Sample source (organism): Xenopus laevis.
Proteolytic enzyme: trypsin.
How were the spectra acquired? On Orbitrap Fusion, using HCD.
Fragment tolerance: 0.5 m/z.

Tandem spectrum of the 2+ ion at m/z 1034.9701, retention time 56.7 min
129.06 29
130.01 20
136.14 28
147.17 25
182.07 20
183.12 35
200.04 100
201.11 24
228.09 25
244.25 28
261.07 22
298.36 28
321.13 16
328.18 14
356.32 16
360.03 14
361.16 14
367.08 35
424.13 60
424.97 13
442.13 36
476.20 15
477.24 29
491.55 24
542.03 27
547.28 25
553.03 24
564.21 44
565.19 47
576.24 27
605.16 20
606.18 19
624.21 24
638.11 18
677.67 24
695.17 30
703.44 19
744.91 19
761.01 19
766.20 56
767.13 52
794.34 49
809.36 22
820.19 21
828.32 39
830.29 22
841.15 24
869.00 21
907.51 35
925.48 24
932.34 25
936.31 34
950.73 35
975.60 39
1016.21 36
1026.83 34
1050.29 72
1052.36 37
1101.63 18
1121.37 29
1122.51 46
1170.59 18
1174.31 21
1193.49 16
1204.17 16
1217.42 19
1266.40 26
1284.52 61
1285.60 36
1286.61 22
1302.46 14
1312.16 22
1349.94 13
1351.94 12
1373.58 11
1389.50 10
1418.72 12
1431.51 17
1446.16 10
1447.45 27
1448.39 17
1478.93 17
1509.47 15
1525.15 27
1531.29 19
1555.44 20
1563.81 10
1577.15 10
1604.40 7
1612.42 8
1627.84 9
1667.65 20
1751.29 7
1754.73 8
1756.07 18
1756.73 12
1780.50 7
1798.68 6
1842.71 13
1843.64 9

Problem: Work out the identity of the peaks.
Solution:
m/z 129.06: y1-H2O
m/z 200.04: a2
m/z 228.09: b2
m/z 261.07: y2
m/z 442.13: b5-NH3
m/z 477.24: y4
m/z 564.21: y5
m/z 605.16: b6-NH3
m/z 695.17: y6
m/z 766.20: y7
m/z 936.31: y9
m/z 1026.83: parent-NH3²⁺
m/z 1050.29: y10
m/z 1121.37: y11
m/z 1284.52: y12
m/z 1285.60: y12 iso1
m/z 1447.45: y13
m/z 1448.39: y13 iso1
m/z 1667.65: y15
m/z 1754.73: y16

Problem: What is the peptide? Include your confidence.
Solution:
1) QVSSGYYYANGIAMSTDNK (prob. 99%)

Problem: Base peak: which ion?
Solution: The signal at m/z 200.04 is annotated a2: the first 2 residues (QV), charge 1+, minus CO.